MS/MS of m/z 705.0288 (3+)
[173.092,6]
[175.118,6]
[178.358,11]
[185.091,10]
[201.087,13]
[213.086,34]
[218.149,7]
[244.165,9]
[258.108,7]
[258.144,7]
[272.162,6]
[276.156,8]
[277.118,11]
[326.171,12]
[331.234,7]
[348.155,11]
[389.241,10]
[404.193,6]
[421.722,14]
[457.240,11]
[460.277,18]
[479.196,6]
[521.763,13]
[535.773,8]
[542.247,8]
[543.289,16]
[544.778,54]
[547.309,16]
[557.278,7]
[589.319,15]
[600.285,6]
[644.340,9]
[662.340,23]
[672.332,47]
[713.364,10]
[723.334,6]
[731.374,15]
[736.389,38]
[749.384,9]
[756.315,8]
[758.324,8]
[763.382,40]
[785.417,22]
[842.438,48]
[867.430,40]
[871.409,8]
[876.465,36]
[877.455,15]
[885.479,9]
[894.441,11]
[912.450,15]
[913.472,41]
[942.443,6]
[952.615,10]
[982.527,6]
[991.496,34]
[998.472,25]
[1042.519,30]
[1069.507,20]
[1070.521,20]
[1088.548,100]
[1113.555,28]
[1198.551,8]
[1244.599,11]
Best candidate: [Carbamyl]-KFETLSYLPDLTDSELAK (confidence 50%); K[Carbamyl]FETLSYLPDLTDSELAK (confidence 35%); something unlisted (confidence 15%)
Fragment annotation (best match): y_10 (1088.55) | y_10++ (544.78) | y_7 (763.38) | y_8 (876.47) | y_9 (991.50) | y_4 (460.28) | y_5 (547.31) | b_7 (912.45) | b_6-H2O (731.37) | int. LPD (326.17) | b_7-H2O (894.44) | b_5-H2O (644.34) | b_6 (749.38) | int. PDLTD (542.25) | y_10-H2O++ (535.77) | y_3 (331.23) | y_2 (218.15)

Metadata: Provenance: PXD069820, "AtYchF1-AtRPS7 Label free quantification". The analysed material came from Arabidopsis thaliana. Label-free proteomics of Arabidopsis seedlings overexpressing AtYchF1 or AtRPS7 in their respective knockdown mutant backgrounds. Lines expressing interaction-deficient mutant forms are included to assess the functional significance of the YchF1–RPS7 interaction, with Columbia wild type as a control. Conditions of this sample: material: whole seedlings; time: 11 days old. Peptides were produced with trypsin as the protease. Fragmentation by HCD; spectra measured on Orbitrap Fusion Lumos.